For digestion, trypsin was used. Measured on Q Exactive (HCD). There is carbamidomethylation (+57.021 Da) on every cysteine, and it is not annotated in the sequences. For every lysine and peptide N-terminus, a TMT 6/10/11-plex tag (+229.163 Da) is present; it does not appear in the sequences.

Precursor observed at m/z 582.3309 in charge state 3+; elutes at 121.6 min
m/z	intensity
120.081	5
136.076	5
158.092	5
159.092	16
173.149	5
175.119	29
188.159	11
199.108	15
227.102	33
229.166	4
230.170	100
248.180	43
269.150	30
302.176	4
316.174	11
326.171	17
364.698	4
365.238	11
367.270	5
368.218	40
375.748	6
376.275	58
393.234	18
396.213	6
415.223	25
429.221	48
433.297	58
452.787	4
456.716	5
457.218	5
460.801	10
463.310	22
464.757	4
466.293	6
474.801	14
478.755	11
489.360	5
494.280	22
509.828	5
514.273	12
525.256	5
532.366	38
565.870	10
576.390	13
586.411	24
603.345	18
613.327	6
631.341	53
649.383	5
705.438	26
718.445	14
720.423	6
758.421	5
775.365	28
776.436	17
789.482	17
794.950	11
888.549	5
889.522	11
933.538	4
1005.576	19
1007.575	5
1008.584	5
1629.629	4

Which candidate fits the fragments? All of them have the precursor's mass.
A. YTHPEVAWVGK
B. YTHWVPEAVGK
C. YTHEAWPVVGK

Result: A, YTHPEVAWVGK.

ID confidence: 0.99
Interpreted peaks:
| m/z | ion |
|---|---|
| 136.076 | imm Y |
| 159.092 | imm W |
| 230.170 | whole tag |
| 316.174 | b3(2+) |
| 326.171 | internal PEV |
| 364.698 | b4(2+) |
| 365.238 | a1 |
| 376.275 | y1 |
| 393.234 | b1 |
| 429.221 | b5(2+) |
| 433.297 | y2 |
| 478.755 | b6(2+) |
| 494.280 | b2 |
| 514.273 | b7(2+) |
| 532.366 | y3 |
| 603.345 | a3 |
| 613.327 | b3-H2O |
| 631.341 | b3 |
| 718.445 | y4 |
| 789.482 | y5 |
| 888.549 | y6 |